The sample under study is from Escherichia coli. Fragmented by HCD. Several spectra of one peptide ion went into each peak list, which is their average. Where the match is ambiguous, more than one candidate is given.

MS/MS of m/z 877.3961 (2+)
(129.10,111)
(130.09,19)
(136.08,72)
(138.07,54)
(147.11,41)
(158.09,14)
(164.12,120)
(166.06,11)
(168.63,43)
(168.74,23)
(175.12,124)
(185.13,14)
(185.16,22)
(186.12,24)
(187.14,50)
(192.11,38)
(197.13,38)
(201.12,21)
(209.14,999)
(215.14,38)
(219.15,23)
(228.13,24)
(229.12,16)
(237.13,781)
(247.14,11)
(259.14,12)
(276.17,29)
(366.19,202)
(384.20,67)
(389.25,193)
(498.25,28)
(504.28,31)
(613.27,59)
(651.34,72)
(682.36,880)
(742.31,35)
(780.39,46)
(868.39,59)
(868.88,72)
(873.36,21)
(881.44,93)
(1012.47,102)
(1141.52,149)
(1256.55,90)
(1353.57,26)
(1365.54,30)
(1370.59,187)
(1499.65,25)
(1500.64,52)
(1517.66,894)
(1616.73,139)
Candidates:
1. HVFNDEMTEFDLTR, 99%
Modified residues: none; Molecular formula: C76H112N20O26S; Calculated mass: 1752.7777 Da; Explained intensity: 76%; Backbone bonds with an ion: 13 of 13; From protein: D-2-hydroxyglutarate dehydrogenase (ydiJ, P77748); Organism: Escherichia coli; Stretches of unproven order: none
Ions assigned:
(129.10,111) <none>
(130.09,19) <none>
(136.08,72) <none>
(138.07,54) <none>
(147.11,41) <none>
(158.09,14) <y1-NH3>
(164.12,120) <none>
(166.06,11) <none>
(168.63,43) <none>
(168.74,23) <none>
(175.12,124) <y1>
(185.13,14) <none>
(185.16,22) <none>
(186.12,24) <none>
(187.14,50) <LT-CO internal>
(192.11,38) <none>
(197.13,38) <LT-H2O internal>
(201.12,21) <DL-CO internal>
(209.14,999) <a2>
(215.14,38) <LT internal>
(219.15,23) <VF-CO internal>
(228.13,24) <none>
(229.12,16) <DL internal>
(237.13,781) <b2>
(247.14,11) <VF internal>
(259.14,12) <y2-NH3>
(276.17,29) <y2>
(366.19,202) <b3-H2O>
(384.20,67) <b3>
(389.25,193) <y3>
(498.25,28) <b4>
(504.28,31) <y4>
(613.27,59) <b5>
(651.34,72) <y5>
(682.36,880) <none>
(742.31,35) <b6>
(780.39,46) <y6>
(868.39,59) <p-H2O 2+>
(868.88,72) <p-NH3 2+>
(873.36,21) <b7>
(881.44,93) <y7>
(1012.47,102) <y8>
(1141.52,149) <y9>
(1256.55,90) <y10>
(1353.57,26) <y11-NH3>
(1365.54,30) <b11>
(1370.59,187) <y11>
(1499.65,25) <y12-H2O>
(1500.64,52) <y12-NH3>
(1517.66,894) <y12>
(1616.73,139) <y13>